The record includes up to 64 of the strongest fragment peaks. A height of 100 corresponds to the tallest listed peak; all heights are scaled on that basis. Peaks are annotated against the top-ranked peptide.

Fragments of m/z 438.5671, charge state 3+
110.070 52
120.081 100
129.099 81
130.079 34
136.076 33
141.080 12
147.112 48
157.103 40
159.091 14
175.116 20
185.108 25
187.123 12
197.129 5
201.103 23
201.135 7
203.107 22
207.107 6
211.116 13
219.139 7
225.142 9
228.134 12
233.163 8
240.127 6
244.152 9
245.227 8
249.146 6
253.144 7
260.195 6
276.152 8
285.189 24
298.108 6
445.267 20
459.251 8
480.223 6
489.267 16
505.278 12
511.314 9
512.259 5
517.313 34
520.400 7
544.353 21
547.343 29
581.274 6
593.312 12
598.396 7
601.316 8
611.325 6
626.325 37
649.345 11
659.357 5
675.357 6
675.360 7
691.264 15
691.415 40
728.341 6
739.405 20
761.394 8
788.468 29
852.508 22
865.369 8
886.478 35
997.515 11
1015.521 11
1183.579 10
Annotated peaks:
H immonium	110.070
F immonium	120.081
y1	147.112
b2	228.134
y2	276.152
internal HNVE	480.223
y4	489.267
internal FIHN	512.259
y5	626.325
y6	739.405
y7	886.478
y8-H2O	997.515
y8	1015.521
y10-NH3	1183.579
Best hit: LNAEFIHNVEK, probability 99%
Modifications: none | Monoisotopic mass: 1312.6776 Da | Mass error: +1.5 ppm | Backbone bonds with an ion: 8 of 10 | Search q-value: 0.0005 | Observed mass: 1312.679 Da | Order not shown by the fragments: L1-N2, N8-V9

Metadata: Digestion of the proteins employed trypsin.